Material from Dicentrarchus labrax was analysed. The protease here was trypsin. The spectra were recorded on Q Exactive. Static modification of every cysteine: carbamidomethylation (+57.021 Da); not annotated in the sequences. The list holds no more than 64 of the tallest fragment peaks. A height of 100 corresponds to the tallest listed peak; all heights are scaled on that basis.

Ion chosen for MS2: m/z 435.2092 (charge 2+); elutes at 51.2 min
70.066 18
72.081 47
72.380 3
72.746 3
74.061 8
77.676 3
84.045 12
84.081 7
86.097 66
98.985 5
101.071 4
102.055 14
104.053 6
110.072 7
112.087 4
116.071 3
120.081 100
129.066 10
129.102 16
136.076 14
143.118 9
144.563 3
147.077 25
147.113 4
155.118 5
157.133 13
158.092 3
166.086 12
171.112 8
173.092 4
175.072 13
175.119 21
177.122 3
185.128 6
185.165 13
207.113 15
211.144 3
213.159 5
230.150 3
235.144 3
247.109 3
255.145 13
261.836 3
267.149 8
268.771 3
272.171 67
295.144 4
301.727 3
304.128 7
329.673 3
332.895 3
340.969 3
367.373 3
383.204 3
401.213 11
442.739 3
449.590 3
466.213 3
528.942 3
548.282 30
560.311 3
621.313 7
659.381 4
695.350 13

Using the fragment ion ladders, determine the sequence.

Taking the precursor at m/z 435.2092 with its charge of 2+, we get a neutral mass of 868.404 Da.

We read the y series from the C-terminus, starting from water plus a proton (19.018):
y1 175.119: +156.101 = R
y2 272.171: +97.052 = P
y3 401.213: +129.042 = E
y4 548.282: +147.069 = F
y5 695.350: +147.068 = F
End of the y ladder to MH+: 174.06 = a gap consistent with S + S

These steps get as far as {174.06}FFEPR, leaving the gaps open.

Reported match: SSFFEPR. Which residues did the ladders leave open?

SS weighs 174.064, for the gap of 174.06.
Its calculated mass is 868.408 Da, and the precursor gives 868.404.

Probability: 99%
Annotation: imm. P = 70.066 | imm. E-H2O = 84.045 | imm. E = 102.055 | imm. R-NH3 = 112.087 | imm. F = 120.081 | a2 = 147.077 | y1-NH3 = 158.092 | b2 = 175.072 | y1 = 175.119 | y2-NH3 = 255.145 | FF-CO internal = 267.149 | y2 = 272.171 | FF internal = 295.144 | b3-H2O = 304.128 | y3-H2O = 383.204 | y3 = 401.213 | y4 = 548.282 | y5 = 695.350